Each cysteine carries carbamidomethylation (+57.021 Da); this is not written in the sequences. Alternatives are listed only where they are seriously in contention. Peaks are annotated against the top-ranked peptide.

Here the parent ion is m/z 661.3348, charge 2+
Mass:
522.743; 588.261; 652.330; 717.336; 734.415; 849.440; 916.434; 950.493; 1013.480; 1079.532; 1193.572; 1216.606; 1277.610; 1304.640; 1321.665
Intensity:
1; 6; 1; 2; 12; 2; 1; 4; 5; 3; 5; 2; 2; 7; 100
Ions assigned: {"b(5)": 588.261, "precursor-H2O++": 652.330, "y(6)": 734.415, "y(7)": 849.440, "y(8)": 950.493, "y(9)": 1079.532, "y(10)": 1193.572, "precursor": 1321.665}
Leading candidate: KNETDPTLTFR
Confidence in the match: firm
Mods: none; Formula: C57H92N16O20; Monoisotopic mass: 1320.6674 Da; Precursor error: -9.3 ppm; Explained intensity: 87%; Bonds covered: 5 of 10; From protein: Succinate dehydrogenase [ubiquinone] iron-sulfur subunit, mitochondrial (PDIGIT_LOCUS14779, A0A9W4USW5); Position in protein: 117-127; Protein's organism: Periconia digitata; Observed mass: 1320.655 Da; Order not fixed by the main ion series: P6-R11

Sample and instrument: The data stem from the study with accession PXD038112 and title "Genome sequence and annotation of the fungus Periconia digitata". Biological source: Periconia digitata. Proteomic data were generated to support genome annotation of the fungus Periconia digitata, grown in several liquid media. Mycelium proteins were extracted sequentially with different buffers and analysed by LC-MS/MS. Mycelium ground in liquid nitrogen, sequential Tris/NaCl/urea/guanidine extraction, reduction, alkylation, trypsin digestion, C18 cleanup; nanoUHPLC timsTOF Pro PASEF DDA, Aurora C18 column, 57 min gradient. Proteins were digested with trypsin. Tandem mass spectra were obtained on timsTOF Pro.